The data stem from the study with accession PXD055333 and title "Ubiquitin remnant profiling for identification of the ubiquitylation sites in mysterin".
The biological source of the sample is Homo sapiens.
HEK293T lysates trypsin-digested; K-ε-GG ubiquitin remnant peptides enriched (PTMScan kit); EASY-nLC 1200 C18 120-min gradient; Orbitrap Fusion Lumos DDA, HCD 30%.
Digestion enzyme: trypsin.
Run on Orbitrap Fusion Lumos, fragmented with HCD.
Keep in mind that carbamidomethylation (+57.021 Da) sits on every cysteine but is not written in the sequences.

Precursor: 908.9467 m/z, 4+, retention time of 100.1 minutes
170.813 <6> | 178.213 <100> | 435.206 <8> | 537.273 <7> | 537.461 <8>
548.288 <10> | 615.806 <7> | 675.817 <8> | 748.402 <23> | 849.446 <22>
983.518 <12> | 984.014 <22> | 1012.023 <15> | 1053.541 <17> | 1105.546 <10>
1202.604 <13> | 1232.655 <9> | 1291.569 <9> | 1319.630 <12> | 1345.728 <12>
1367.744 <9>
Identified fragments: 435.206 -> y(3) +MER, 548.288 -> y(4) +L, 748.402 -> y(6) +SL, 849.446 -> y(7) +T, 1053.541 -> y(9) +GF, 1202.604 -> y(23)++
Peptide candidates: {"K[+114.0429]LADQCTGLQGFLVFHSFGGGTGSGFTSLLMER": 0.60, "another sequence or form": 0.40}